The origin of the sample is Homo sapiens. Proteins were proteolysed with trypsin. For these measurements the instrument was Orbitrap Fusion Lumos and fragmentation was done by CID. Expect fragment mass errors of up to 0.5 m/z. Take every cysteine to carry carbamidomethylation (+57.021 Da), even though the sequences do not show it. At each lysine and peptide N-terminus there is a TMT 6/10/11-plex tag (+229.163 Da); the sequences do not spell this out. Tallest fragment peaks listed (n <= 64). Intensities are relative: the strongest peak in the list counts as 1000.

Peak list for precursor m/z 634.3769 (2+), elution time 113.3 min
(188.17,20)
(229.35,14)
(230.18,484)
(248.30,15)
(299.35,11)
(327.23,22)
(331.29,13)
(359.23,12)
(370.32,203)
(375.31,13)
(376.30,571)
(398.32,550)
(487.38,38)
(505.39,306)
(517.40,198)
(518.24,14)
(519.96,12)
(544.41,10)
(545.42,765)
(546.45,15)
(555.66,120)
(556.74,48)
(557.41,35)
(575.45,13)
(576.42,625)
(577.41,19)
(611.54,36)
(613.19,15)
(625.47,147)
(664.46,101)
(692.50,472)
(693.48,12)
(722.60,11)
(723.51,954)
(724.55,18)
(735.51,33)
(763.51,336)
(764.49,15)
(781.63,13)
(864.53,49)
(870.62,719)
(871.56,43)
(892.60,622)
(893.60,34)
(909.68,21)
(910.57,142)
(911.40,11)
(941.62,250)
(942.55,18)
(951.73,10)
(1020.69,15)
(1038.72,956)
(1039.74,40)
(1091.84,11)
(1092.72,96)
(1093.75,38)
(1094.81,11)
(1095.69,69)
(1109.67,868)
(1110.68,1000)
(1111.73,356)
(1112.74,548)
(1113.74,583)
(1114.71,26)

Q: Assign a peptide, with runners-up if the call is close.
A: PAFFAEK - 99%

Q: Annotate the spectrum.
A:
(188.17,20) [n/a]
(229.35,14) [n/a]
(230.18,484) [n/a]
(248.30,15) [n/a]
(299.35,11) [n/a]
(327.23,22) [b1+]
(331.29,13) [n/a]
(359.23,12) [n/a]
(370.32,203) [a2+]
(375.31,13) [n/a]
(376.30,571) [y1+]
(398.32,550) [b2+]
(487.38,38) [y2-H2O+]
(505.39,306) [y2+]
(517.40,198) [a3+]
(518.24,14) [n/a]
(519.96,12) [n/a]
(544.41,10) [n/a]
(545.42,765) [b3+]
(546.45,15) [b3+ M+1]
(555.66,120) [n/a]
(556.74,48) [n/a]
(557.41,35) [n/a]
(575.45,13) [n/a]
(576.42,625) [y3+]
(577.41,19) [y3+ M+1]
(611.54,36) [n/a]
(613.19,15) [n/a]
(625.47,147) [p-H2O++]
(664.46,101) [a4+]
(692.50,472) [b4+]
(693.48,12) [b4+ M+1]
(722.60,11) [n/a]
(723.51,954) [y4+]
(724.55,18) [y4+ M+1]
(735.51,33) [a5+]
(763.51,336) [b5+]
(764.49,15) [b5+ M+1]
(781.63,13) [n/a]
(864.53,49) [a6+]
(870.62,719) [y5+]
(871.56,43) [y5+ M+1]
(892.60,622) [b6+]
(893.60,34) [b6+ M+1]
(909.68,21) [n/a]
(910.57,142) [n/a]
(911.40,11) [n/a]
(941.62,250) [y6+]
(942.55,18) [y6+ M+1]
(951.73,10) [n/a]
(1020.69,15) [n/a]
(1038.72,956) [n/a]
(1039.74,40) [n/a]
(1091.84,11) [n/a]
(1092.72,96) [n/a]
(1093.75,38) [n/a]
(1094.81,11) [n/a]
(1095.69,69) [n/a]
(1109.67,868) [n/a]
(1110.68,1000) [n/a]
(1111.73,356) [n/a]
(1112.74,548) [n/a]
(1113.74,583) [n/a]
(1114.71,26) [n/a]

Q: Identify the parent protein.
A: Annexin A1 (ANXA1, P04083), residues 275 to 281.

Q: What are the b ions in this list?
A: b1, b2, b3, b4, b5 and b6.